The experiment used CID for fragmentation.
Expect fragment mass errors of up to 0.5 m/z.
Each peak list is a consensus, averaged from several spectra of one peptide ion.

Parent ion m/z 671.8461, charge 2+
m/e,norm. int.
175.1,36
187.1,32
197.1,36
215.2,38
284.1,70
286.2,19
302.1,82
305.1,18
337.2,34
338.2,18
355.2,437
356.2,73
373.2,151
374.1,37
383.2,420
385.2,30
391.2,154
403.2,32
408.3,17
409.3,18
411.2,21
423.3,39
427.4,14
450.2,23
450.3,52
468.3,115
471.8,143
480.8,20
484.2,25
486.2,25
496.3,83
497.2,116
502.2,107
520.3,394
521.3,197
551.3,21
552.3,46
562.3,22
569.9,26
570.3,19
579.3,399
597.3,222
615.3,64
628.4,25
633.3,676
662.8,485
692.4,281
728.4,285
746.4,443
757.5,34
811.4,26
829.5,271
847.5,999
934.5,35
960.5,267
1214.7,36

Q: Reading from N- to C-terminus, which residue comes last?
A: Arginine, i.e. R.

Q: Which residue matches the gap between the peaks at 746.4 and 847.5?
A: For a gap of 101.1, the match is threonine (T), with residue mass 101.0.

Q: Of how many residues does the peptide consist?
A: It has 12 residues.

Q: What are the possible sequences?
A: E[Glu->pyro-Glu]GDVLTLLESER, almost certain

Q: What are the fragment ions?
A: 175.1 = y1 | 391.2 = y3 | 520.3 = y4 | 633.3 = y5 | 746.4 = y6 | 847.5 = y7 | 960.5 = y8 | 480.8 = y8(2+) | 284.1 = b3 | 383.2 = b4 | 496.3 = b5 | 597.3 = b6 | 286.2 = y2-H2O | 373.2 = y3-H2O | 502.2 = y4-H2O | 615.3 = y5-H2O | 728.4 = y6-H2O | 829.5 = y7-H2O | 471.8 = y8-H2O(2+) | 1214.7 = y11-NH3 | 579.3 = b6-H2O | 692.4 = b7-H2O | 934.5 = b9-H2O | 355.2 = a4 | 468.3 = a5 | 662.8 = prec-H2O(2+)

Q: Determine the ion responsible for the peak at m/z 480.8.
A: That's y8(2+) at m/z 480.8, in other words the last 8 residues (LTLLESER), charge 2+.

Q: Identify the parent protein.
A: Small ribosomal subunit protein eS28 (Rps28, P62859), residues 52 to 63.